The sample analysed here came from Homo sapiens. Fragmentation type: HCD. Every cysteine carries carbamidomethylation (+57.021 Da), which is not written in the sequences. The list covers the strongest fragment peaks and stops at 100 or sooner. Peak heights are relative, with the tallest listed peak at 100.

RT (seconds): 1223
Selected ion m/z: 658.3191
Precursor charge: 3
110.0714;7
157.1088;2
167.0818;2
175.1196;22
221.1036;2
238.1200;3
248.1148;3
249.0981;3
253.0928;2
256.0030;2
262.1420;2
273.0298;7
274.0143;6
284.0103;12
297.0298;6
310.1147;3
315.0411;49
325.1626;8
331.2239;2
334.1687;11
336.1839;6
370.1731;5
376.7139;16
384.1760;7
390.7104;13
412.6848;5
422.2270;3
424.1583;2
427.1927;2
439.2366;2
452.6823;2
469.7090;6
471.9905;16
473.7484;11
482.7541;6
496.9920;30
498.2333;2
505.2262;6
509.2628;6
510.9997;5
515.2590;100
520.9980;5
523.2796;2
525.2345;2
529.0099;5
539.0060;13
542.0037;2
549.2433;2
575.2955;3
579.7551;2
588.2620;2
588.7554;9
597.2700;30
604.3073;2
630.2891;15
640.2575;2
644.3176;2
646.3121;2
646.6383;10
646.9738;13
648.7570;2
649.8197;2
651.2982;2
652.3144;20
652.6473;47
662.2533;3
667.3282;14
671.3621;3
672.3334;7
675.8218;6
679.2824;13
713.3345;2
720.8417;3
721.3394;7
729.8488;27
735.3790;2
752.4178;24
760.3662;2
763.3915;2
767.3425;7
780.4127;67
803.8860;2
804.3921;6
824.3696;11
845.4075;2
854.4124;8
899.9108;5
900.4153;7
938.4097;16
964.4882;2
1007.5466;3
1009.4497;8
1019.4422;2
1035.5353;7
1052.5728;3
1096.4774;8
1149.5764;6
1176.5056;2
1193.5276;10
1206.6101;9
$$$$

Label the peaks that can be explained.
{"y1+ +R": 175.1196, "y4+ +PQD": 515.2590, "y5+ +D": 630.2891, "y6+ +H": 767.3425, "y6++": 384.1760, "y7+ +G": 824.3696, "y7++": 412.6848, "y8+ +N": 938.4097, "y8++": 469.7090, "y9+ +A": 1009.4497, "y9++": 505.2262, "y10+ +S": 1096.4774, "y11+ +P": 1193.5276, "y11++": 597.2700, "b3+ +RQH": 422.2270, "b4+ +T": 523.2796, "b4++": 262.1420, "b6+ +SG": 667.3282, "b6++": 334.1687, "b7+ +L": 780.4127, "b7++": 390.7104, "b8++ +P": 439.2366, "b9+ +S": 964.4882, "b9++": 482.7541, "b10+ +A": 1035.5353, "b11+ +N": 1149.5764, "b11++": 575.2955, "b12+ +G": 1206.6101, "b13++ +H": 672.3334, "b14++ +D": 729.8488, "b17++ +PQD": 899.9108, "y1-H2O+": 157.1088, "y4-NH3+": 498.2333, "y11-NH3+": 1176.5056, "y11-H2O++": 588.2620, "y11-NH3++": 588.7554, "y17-NH3++": 900.4153, "b6-H2O++": 325.1626, "b7-NH3+": 763.3915, "b9-H2O++": 473.7484, "b10-H2O++": 509.2628, "b14-H2O++": 720.8417, "b14-NH3++": 721.3394, "a7+": 752.4178, "a10+": 1007.5466, "prec-H2O+++": 652.3144, "prec-NH3+++": 652.6473, "internal-HD": 253.0928, "internal-GHD": 310.1147, "internal-PSAN": 370.1731, "internal-NGHD": 424.1583, "internal-PSANG": 427.1927, "imm(H)": 110.0714}

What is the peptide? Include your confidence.
RQHTSGLPSANGHDPQDR
Estimated probability: 99%